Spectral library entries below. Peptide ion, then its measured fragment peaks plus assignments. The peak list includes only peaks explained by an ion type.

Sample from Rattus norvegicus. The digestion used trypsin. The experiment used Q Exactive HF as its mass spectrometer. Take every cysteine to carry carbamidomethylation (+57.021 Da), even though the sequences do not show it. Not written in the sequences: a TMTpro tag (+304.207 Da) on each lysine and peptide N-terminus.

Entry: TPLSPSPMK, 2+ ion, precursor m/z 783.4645
298.176 : 7 <PLS internal>; 305.215 : 38 <intact tag>; 378.267 : 17 <a1>; 406.262 : 88 <b1>; 451.320 : 44 <y1>; 588.405 : 9 <a3>; 616.399 : 25 <b3>; 675.437 : 7 <a4>
679.414 : 74 <y3>; 685.422 : 5 <b4-H2O>; 703.433 : 31 <b4>; 766.446 : 15 <y4>; 863.498 : 83 <y5>; 887.517 : 15 <b6>; 950.531 : 37 <y6>; 1160.668 : 76 <y8>
1565.925 : 100 <precursor>
Posterior probability: 99%